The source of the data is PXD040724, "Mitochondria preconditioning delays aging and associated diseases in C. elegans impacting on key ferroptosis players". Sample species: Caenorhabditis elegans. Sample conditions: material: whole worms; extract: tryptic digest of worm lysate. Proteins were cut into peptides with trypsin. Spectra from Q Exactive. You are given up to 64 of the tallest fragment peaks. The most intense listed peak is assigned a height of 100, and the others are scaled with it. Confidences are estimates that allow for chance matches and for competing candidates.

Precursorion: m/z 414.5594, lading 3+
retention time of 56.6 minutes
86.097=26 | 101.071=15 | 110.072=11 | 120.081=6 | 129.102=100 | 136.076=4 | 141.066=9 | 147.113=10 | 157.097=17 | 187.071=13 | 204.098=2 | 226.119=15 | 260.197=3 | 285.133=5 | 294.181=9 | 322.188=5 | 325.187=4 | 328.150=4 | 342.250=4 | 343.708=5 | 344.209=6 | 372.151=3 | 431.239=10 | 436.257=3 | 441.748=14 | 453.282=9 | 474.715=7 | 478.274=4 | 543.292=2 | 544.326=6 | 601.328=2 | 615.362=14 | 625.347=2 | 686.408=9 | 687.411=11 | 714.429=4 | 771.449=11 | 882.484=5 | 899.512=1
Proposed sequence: GVGEQGVALHFK
How sure: near certain, 99%
Mods: none
Error: -0.0 ppm
Share of listed intensity explained: 74%
Bond coverage: 9 of 11
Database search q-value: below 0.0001
Identified fragments: 86.097 immonium L/I; 101.071 immonium Q; 110.072 immonium H; 120.081 immonium F; 129.102 a_2; 147.113 y_1; 157.097 b_2; 187.071 int GE; 285.133 int HF; 294.181 y_2; 322.188 int ALH; 372.151 int GEQG; 431.239 y_3; 441.748 y_8-NH3^2; 543.292 y_10^2; 544.326 y_4; 615.362 y_5; 714.429 y_6; 771.449 y_7; 882.484 y_8-NH3; 899.512 y_8